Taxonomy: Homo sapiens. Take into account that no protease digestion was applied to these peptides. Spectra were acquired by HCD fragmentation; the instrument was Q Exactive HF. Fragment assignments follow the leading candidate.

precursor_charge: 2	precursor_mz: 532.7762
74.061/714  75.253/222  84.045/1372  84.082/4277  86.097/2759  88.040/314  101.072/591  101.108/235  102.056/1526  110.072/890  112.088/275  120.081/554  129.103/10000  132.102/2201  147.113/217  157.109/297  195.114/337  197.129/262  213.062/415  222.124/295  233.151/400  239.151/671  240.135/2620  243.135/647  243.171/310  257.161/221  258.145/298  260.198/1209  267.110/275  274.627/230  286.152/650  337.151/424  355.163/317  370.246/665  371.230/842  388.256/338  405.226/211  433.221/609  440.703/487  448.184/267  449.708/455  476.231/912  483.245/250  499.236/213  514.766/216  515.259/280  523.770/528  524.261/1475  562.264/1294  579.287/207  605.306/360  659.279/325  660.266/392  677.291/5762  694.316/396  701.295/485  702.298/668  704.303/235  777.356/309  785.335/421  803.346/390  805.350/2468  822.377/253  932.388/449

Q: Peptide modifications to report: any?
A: No, none.

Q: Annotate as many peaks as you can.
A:
  132.102 y1 +L
  260.198 y2 +K
  388.256 y3 +Q
  286.152 b2 +RE
  433.221 b3 +F
  562.264 b4 +E
  677.291 b5 +D
  805.350 b6 +Q
  243.171 y2-NH3
  370.246 y3-H2O
  371.230 y3-NH3
  659.279 b5-H2O
  660.266 b5-NH3
  405.226 a3
  777.356 a6
  523.770 precursor-H2O++
  524.261 precursor-NH3++
  84.045 imm(E-H2O)
  84.082 imm(K-NH3)
  86.097 imm(L/I)
  88.040 imm(D)
  101.072 imm(Q)
  101.108 imm(K)
  102.056 imm(E)
  112.088 imm(R-NH3)
  120.081 imm(F)

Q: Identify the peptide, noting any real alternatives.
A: REFEDQKL (0.99)

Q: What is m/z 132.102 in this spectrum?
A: m/z 132.102 is labelled y1, which refers to the last residue (L), charge 1+.